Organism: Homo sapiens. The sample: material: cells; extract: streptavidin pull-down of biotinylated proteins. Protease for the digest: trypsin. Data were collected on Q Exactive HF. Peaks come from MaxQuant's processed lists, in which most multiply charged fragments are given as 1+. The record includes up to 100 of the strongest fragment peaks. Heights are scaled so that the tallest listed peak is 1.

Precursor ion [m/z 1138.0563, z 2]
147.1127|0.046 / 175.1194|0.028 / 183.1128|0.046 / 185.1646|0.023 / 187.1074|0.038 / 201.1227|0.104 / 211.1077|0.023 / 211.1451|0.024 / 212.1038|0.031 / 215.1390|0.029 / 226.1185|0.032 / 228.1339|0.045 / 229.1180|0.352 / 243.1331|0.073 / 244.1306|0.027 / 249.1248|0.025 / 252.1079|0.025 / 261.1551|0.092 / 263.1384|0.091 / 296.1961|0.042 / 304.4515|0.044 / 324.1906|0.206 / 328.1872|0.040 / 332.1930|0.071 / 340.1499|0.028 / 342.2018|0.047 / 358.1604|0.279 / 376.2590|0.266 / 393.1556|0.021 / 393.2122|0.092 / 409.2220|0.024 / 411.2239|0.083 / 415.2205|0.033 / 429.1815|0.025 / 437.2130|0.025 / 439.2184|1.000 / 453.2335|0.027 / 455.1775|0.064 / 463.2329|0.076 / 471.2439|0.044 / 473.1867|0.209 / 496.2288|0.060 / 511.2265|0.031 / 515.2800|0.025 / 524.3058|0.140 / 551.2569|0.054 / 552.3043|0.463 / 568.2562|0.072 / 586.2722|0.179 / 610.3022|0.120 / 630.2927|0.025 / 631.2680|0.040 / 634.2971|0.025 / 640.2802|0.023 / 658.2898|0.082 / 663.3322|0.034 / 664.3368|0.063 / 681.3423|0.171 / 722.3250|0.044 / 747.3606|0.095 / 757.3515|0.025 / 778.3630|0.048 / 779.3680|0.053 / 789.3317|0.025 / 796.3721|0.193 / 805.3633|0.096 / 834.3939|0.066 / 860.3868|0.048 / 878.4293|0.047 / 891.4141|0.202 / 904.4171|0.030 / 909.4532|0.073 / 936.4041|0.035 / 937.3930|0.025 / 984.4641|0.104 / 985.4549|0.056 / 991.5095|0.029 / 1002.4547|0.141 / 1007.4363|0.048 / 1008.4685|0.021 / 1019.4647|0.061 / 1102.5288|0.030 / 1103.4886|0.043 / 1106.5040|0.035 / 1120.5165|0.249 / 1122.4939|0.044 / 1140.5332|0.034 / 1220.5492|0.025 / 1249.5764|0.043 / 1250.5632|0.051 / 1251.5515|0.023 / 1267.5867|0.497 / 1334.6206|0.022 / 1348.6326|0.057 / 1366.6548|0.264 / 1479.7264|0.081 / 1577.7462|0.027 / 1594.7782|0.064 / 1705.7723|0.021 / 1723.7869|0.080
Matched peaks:
mz,ion
147.1127,y1 +K
261.1551,y2 +N
332.1930,y3 +A
463.2329,y4 +M
610.3022,y5 +F
747.3606,y6 +H
834.3939,y7 +S
891.4141,y8 +G
1019.4647,y9 +Q
1120.5165,y10 +T
1267.5867,y11 +F
634.2971,y11^2
1366.6548,y12 +V
1479.7264,y13 +L
1594.7782,y14 +D
211.1077,b2 +[-17.0265]-QV
324.1906,b3 +L
439.2184,b4 +D
552.3043,b5 +L
681.3423,b6 +E
796.3721,b7 +D
909.4532,b8 +L
244.1306,y2-NH3
1002.4547,y9-NH3
1103.4886,y10-NH3
1249.5764,y11-H2O
1250.5632,y11-NH3
1348.6326,y12-H2O
1577.7462,y14-NH3
663.3322,b6-H2O
778.3630,b7-H2O
183.1128,a2
296.1961,a3
411.2239,a4
524.3058,a5
201.1227,internal-LD-CO
215.1390,internal-LE-CO
229.1180,internal-LD
243.1331,internal-LE
249.1248,internal-FT
328.1872,internal-VLD
340.1499,internal-DLE-H2O
342.2018,internal-LDL
358.1604,internal-DLE
471.2439,internal-LDLE
473.1867,internal-DLED
Interpretation: [-17.0265]-QVLDLEDLVFTQGSHFMANK
How sure: confident, 99%
Formula: C102H155N25O32S | Intensity explained: 70% | Bond coverage: 18 of 19 | Protein: U5 small nuclear ribonucleoprotein 200 kDa helicase (SNRNP200, O75643) | Species: Homo sapiens | Neutral mass: 2274.098 Da